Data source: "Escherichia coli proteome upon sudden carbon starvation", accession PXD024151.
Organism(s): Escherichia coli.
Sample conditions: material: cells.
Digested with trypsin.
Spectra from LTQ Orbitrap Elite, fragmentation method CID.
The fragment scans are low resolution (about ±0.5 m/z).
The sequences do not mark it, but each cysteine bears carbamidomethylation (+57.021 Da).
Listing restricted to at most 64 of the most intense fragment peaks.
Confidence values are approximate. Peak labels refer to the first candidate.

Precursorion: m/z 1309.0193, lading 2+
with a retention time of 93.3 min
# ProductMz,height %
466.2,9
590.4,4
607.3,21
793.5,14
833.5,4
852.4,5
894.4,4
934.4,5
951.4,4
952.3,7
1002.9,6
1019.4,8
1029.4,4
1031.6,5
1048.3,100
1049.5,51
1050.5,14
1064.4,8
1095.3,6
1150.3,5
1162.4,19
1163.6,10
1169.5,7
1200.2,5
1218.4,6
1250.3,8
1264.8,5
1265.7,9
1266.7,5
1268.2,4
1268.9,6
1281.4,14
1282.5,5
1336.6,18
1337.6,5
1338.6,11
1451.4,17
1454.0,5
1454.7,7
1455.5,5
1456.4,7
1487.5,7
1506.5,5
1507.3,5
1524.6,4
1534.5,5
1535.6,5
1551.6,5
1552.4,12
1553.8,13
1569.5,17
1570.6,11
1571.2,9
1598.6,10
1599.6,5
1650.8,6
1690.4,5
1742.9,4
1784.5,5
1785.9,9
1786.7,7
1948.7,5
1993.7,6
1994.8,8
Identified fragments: 607.3 [y5], 793.5 [y6 +W], 894.4 [y7 +T], 951.4 [y8 +G], 1048.3 [y9 +P], 1162.4 [y10 +N], 1336.6 [y12 +SS], 1451.4 [y13 +D], 1598.6 [y14 +M[Oxidation]], 833.5 [b8], 1019.4 [b9 +W], 1281.4 [b11 +M[Oxidation]D], 1569.5 [b14 +SSN], 934.4 [y8-NH3], 1551.6 [b14-H2O], 1552.4 [b14-NH3], 1993.7 [b18-NH3], 1049.5 [y9 13C], 1282.5 [b11 13C], 1337.6 [y12 13C], 1570.6 [b14 13C], 1599.6 [y14 13C], 1994.8 [b18-NH3 13C]
Suggested sequence: GGNM[Oxidation]VDQDWM[Oxidation]DSSNPGTWTDESR
Posterior probability: 99%
Calculated monoisotopic mass: 2616.0129 Da
Precursor mass error: +4.3 ppm
Explained intensity: 58%
Backbone bonds with an ion: 10 of 22
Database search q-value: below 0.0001
Protein's organism: Escherichia coli
Observed mass: 2616.024 Da
Residues whose order the peaks leave open: G1-D8, T19-R23